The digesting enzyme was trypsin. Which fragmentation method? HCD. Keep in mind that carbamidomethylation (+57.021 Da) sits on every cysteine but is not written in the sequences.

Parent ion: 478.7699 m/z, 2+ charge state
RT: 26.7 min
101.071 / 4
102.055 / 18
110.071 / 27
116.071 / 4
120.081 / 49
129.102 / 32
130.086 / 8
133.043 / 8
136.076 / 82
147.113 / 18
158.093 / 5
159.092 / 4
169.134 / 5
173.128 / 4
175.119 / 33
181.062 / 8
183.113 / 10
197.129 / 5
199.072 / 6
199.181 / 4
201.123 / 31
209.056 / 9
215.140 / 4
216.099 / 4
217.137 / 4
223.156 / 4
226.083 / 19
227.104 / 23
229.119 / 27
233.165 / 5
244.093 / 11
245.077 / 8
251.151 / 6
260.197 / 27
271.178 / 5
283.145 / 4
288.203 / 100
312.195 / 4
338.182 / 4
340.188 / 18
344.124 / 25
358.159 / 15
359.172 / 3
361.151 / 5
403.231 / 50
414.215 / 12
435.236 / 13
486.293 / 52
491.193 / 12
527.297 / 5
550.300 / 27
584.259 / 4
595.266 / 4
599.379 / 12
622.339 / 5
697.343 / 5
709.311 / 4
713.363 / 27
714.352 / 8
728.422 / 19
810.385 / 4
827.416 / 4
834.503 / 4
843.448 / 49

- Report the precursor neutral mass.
  In daltons, 955.525, from (m/z − 1.00728) × 2.

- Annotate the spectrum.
  102.06 → immonium E
129.10 → y1-H2O
130.09 → y1-NH3
147.11 → y1
201.12 → a2
229.12 → b2
260.20 → y2
340.19 → int(ELP)
358.16 → b3
486.29 → y4
599.38 → y5
697.34 → b6
728.42 → y6
843.45 → y7

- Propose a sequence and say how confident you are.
  IDELPEIK (firm, 99%)

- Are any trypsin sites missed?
  Missed cleavages: none.